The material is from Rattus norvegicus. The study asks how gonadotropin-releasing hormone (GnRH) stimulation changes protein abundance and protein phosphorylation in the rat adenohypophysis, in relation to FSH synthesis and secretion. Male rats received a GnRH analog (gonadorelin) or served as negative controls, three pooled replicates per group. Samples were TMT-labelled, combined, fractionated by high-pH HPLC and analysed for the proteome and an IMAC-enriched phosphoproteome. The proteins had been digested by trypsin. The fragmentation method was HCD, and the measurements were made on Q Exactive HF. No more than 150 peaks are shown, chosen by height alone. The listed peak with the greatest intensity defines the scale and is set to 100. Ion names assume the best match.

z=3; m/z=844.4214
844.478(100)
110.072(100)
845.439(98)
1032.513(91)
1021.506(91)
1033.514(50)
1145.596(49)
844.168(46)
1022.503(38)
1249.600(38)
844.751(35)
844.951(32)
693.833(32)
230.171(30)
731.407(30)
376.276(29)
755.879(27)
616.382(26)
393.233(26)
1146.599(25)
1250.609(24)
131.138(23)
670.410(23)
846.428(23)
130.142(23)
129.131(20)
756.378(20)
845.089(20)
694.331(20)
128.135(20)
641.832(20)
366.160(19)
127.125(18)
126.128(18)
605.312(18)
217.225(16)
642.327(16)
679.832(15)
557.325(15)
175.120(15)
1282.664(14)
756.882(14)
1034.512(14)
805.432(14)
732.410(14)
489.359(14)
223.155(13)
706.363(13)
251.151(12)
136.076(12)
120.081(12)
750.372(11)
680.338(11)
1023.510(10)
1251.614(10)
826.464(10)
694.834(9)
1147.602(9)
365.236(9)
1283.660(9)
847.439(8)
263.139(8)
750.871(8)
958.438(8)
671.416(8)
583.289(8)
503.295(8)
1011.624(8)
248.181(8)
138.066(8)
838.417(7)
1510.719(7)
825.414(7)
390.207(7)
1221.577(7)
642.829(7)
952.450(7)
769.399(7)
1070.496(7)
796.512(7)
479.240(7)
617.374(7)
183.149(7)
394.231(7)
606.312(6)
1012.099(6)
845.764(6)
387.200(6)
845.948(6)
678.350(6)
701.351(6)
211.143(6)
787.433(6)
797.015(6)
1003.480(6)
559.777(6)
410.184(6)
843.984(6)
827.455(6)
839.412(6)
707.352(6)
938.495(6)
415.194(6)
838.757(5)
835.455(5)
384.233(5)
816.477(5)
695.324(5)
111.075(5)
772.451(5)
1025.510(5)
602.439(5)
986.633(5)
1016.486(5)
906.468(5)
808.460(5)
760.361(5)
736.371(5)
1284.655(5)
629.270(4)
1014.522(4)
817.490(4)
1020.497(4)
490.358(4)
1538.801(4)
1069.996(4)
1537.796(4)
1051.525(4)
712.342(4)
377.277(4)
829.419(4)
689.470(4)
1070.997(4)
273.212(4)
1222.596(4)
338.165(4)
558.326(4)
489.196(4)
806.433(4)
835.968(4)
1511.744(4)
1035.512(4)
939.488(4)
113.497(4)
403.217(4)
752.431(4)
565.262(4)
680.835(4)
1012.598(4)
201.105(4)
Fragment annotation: 175.120 y1 +R, 390.207 y3 +TN, 503.295 y4 +I, 616.382 y5 +I, 731.407 y6 +D, 846.428 y7 +D, 1032.513 y8 +W, 1145.596 y9 +I, 1282.664 y10 +H, 641.832 y10^2, 707.352 y11^2 +M, 755.879 y12^2 +P, 393.233 b1 +(tmt)-Y, 605.312 b3 +PD, 706.363 b4 +T, 805.432 b5 +V, 906.468 b6 +T, 1021.506 b7 +D, 1249.600 b9 +PM, 693.833 b10^2 +H, 750.372 b11^2 +I, 958.438 b14^2 +WDD, 365.236 a1, 838.417 parent-H2O^3, 223.155 HI-CO internal, 251.151 HI internal, 366.160 PMH internal, 110.072 Imm-H, 136.076 Imm-Y, 230.171 intact tag, 126.128 reporter, 127.125 reporter, 128.135 reporter, 129.131 reporter, 130.142 reporter, 131.138 reporter, 111.075 Imm-H M+1, 606.312 b3 M+1, 694.331 b10^2 M+1, 694.834 b10^2 M+2, 732.410 y6 M+1, 750.871 b11^2 M+1, 756.378 y12^2 M+1, 756.882 y12^2 M+2, 806.433 b5 M+1, 838.757 parent-H2O^3 M+1, 1022.503 b7 M+1, 1023.510 b7 M+2, 1033.514 y8 M+1, 1034.512 y8 M+2, 1035.512 y8 M+3, 1146.599 y9 M+1, 1147.602 y9 M+2, 1250.609 b9 M+1, 1251.614 b9 M+2, 1283.660 y10 M+1, 1284.655 y10 M+2
Likeliest peptide: (tmt)-YPDTVTDPMHIWDDIITNR
Match probability: 99%
Chemical formula: C110[13C]4H172N27[15N]O35S
Precursor mass error: +2.3 ppm
Explained intensity: 57%
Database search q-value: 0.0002